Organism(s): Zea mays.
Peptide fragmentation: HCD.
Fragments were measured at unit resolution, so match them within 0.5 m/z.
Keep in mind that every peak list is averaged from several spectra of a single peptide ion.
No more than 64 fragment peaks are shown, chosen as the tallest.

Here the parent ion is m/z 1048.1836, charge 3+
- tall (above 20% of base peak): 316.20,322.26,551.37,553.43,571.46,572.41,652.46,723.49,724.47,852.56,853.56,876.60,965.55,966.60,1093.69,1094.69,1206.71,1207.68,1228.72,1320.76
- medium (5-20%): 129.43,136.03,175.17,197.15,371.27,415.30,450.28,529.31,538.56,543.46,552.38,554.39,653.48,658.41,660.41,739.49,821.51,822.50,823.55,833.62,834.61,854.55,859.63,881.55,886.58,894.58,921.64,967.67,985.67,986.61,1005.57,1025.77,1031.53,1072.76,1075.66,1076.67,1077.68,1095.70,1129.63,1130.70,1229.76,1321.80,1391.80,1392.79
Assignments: 136.03 imm Y, 175.17 y1, 322.26 y2, 371.27 b3, 450.28 y3, 543.46 a5, 551.37 y4, 552.38 y4 M+1, 553.43 b5-H2O, 571.46 b5, 572.41 b5 M+1, 652.46 y5, 653.48 y5 M+1, 723.49 y6, 724.47 y6 M+1, 739.49 b7, 852.56 y7, 853.56 y7 M+1, 876.60 y15^2, 886.58 b8, 965.55 y8, 966.60 y8 M+1, 985.67 b9, 986.61 b9 M+1, 1025.77 b19^2, 1072.76 b10, 1075.66 y9-H2O, 1093.69 y9, 1094.69 y9 M+1, 1129.63 b11, 1130.70 b11 M+1, 1206.71 y10, 1207.68 y10 M+1, 1228.72 b12, 1229.76 b12 M+1, 1320.76 y11, 1321.80 y11 M+1, 1391.80 b13, 1392.79 b13 M+1
Likeliest peptide: KLESLPAM(ox)VSGVYSDDNNLQLEATTQFR - 0.99
Mods: oxidation on M8
Formula: C135H216N36O48S
Intensity explained: 78%
Cleavages seen: 20 of 27
Order taken from the database: K1-E3, S4-L5, P6-A7, S14-N17